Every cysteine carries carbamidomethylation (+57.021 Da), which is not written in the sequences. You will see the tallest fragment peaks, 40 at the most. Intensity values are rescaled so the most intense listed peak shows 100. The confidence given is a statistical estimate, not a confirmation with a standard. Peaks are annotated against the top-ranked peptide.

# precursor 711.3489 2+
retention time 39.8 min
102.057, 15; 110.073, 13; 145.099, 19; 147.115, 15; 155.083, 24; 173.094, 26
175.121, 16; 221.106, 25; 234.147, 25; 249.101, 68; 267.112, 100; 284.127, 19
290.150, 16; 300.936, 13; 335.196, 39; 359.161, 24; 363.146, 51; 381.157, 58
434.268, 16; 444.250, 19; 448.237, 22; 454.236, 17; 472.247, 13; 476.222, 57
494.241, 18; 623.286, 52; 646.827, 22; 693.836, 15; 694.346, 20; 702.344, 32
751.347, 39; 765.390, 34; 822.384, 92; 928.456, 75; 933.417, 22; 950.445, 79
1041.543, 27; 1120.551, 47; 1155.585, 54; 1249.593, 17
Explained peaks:
mz,ion
147.115,y1
234.147,y2
335.196,y3
434.268,y4
694.346,y6
765.390,y7
928.456,y8
1041.543,y9
1155.585,y10
646.827,y11²⁺
267.112,b2
381.157,b3
494.241,b4
249.101,b2-H2O
363.146,b3-H2O
102.057,a1
702.344,p-H2O²⁺
110.073,imm(H)
Candidate peptides:
1) EHNIYAEMVTSK, probability 0.99
Modifications: none | Elemental formula: C61H96N16O21S | Theoretical neutral mass: 1420.6657 Da | Bonds covered: 10 of 11 | Source protein: Cof-type HAD-IIB family hydrolase (CKN69_07005, A0A2R8A337) | Protein positions: 97-108 | Taxon: Carnobacterium divergens | Order taken from the database: E7-M8
Apparently also in the isolation window: ATEGLQAQFGEDR (2+), giving b2 173.094, y1 175.121, y2 290.150, b4 359.161, b5 472.247, y5 623.286, y6 751.347, y7 822.384, y8 950.445, y10 1120.551, y11 1249.593

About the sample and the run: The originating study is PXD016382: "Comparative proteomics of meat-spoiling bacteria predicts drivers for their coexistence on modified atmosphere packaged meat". The sample: material: bacterial cells; medium: meat simulation medium; time: exponential growth phase. The proteins underwent trypsin digestion. Instrument: Q Exactive HF-X, HCD.